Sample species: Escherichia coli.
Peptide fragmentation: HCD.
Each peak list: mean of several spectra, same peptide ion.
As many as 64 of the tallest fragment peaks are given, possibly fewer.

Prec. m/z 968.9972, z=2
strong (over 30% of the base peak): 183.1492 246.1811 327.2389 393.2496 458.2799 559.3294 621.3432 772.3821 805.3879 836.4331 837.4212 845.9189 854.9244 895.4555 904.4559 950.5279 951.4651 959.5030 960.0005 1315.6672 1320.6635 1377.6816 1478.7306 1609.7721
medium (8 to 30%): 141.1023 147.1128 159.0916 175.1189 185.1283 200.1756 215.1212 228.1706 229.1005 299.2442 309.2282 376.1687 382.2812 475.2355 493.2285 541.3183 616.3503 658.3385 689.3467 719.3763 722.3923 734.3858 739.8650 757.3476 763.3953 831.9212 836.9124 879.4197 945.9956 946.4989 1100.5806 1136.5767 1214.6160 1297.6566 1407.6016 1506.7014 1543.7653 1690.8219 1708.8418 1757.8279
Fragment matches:
147.1128 → y1
246.1811 → y2
393.2496 → y3
621.3432 → y5
722.3923 → y6
836.4331 → y7
951.4651 → y8
228.1706 → b2
327.2389 → b3
458.2799 → b4
559.3294 → b5
616.3503 → b6
309.2282 → b3-H2O
541.3183 → b5-H2O
200.1756 → a2
299.2442 → a3
960.0005 → precursor-H2O^2
376.1687 → int(PMF)
475.2355 → int(PMFV)
Possible peptides: {"KVVMTGPSK(cm)DNTPMFVK": "99%"}
Modified residues: carboxymethylation on K9 | Molecular formula: C85H141N21O26S2 | Bond coverage: 12 of 16 | Protein: Glyceraldehyde-3-phosphate dehydrogenase A (gapA, P0A9B2)